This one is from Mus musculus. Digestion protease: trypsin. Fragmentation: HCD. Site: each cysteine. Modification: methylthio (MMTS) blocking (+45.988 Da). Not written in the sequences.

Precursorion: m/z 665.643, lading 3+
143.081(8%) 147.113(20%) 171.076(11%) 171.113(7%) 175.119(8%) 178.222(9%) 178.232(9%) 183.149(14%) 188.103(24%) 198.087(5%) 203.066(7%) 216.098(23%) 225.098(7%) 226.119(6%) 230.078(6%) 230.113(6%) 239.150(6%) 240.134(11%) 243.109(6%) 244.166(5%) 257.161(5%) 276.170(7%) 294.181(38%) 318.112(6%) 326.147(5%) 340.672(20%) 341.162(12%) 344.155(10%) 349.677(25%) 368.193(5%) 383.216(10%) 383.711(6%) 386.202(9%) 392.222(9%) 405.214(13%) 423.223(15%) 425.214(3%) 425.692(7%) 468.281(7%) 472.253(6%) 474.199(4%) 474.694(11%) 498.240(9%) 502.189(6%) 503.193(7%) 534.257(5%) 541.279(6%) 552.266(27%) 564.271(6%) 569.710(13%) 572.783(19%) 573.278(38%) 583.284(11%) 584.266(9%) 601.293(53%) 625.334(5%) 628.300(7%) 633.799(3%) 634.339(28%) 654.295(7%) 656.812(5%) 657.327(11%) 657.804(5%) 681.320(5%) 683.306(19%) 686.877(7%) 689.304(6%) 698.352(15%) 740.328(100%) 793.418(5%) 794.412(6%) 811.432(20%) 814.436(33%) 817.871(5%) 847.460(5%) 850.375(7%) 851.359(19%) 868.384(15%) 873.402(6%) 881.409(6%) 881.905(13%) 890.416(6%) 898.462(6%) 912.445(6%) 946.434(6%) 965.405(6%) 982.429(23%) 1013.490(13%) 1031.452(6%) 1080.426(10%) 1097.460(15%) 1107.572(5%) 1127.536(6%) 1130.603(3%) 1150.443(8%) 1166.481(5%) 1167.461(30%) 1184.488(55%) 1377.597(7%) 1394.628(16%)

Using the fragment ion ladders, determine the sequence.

Taking the precursor at m/z 665.643 with its charge of 3+, we get a neutral mass of 1993.907 Da.

y-ion series, C-terminus onward, starting at 19.018 (water plus a proton):
y1 147.113: +128.095 = K
y2 294.181: +147.068 = F
y3 423.223: +129.042 = E
y4 552.266: +129.043 = E
y5 683.306: +131.040 = M
y6 740.328: +57.022 = G
y7 868.384: +128.056 = Q
y8 982.429: +114.045 = N
y9 1097.460: +115.031 = D
y10 1184.488: +87.028 = S
y12 1394.628: +210.140 = a gap that may be L/I + P (this step gives no order)
From the last y ion to the intact peptide (MH+): 600.29 = a gap (residues unknown)

b ions read from the N-terminal end; the starting point is a proton (1.007):
b2 216.098: +215.091 = a gap that may be N + T, or Q + S (this step gives no order)
b3 344.155: +128.057 = Q
b4 472.253: +128.098 = K
b5 601.293: +129.040 = E
b6 698.352: +97.059 = P
b7 811.432: +113.080 = L/I
b8 898.462: +87.030 = S
b9 1013.490: +115.028 = D
b10 1127.536: +114.046 = N

From these steps alone: [215.091]QKEPLSDNQGMEEFK. Read L as L or I.

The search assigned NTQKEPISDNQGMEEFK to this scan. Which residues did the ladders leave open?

- NT: calculated 215.091, observed 215.091
The peptide's calculated mass is 1993.905 Da.

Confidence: almost certain, 99%
Fragment assignments:
147.113	y1
294.181	y2
423.223	y3
552.266	y4
683.306	y5
740.328	y6
868.384	y7
982.429	y8
1097.460	y9
1184.488	y10
1394.628	y12
890.416	y15(2+)
216.098	b2
344.155	b3
472.253	b4
601.293	b5
698.352	b6
349.677	b6(2+)
811.432	b7
898.462	b8
1013.490	b9
1127.536	b10
564.271	b10(2+)
628.300	b11(2+)
656.812	b12(2+)
276.170	y2-H2O
405.214	y3-H2O
534.257	y4-H2O
850.375	y7-H2O
425.692	y7-H2O(2+)
965.405	y8-NH3
1080.426	y9-NH3
1166.481	y10-H2O
1167.461	y10-NH3
1377.597	y12-NH3
689.304	y12-NH3(2+)
817.871	y14-NH3(2+)
881.409	y15-H2O(2+)
881.905	y15-NH3(2+)
198.087	b2-H2O
326.147	b3-H2O
583.284	b5-H2O
584.266	b5-NH3
681.320	b6-NH3
340.672	b6-H2O(2+)
341.162	b6-NH3(2+)
793.418	b7-H2O
794.412	b7-NH3
498.240	b9-H2O(2+)
188.103	a2
203.066	internal-SD
230.078	internal-DN
230.113	internal-TQ
243.109	internal-NQ
257.161	internal-QK
318.112	internal-GME
368.193	internal-QKE-H2O
386.202	internal-QKE
468.281	internal-KEPI